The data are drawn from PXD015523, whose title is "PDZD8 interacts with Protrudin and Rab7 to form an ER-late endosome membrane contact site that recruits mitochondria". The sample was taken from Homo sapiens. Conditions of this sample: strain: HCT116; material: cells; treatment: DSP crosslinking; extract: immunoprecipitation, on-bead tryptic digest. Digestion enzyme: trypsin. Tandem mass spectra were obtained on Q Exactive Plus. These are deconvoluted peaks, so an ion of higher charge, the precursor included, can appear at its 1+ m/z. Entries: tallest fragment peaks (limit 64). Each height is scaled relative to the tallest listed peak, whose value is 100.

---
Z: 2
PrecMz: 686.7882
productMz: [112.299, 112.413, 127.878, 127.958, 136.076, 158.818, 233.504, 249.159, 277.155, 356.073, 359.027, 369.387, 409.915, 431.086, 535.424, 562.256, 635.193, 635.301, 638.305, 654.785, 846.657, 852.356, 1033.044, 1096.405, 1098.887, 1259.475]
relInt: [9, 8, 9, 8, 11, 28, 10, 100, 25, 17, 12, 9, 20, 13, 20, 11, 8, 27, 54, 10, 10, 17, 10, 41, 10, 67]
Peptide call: IYEDGDDDM[Oxidation]KR
Match confidence: very likely, 90%
Calculated mass: 1371.5613 Da
Precursor mass error: +0.4 ppm
Bond coverage: 3 of 10
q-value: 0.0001
Species: Homo sapiens
Order taken from the database: E3-D4, G5-R11
Peaks accounted for:
- a2, 249.159
- y10, 1259.475
- y9, 1096.405
- b2, 277.155
- y7, 852.356
- Y immonium, 136.076
- prec-CH4SO²⁺, 654.785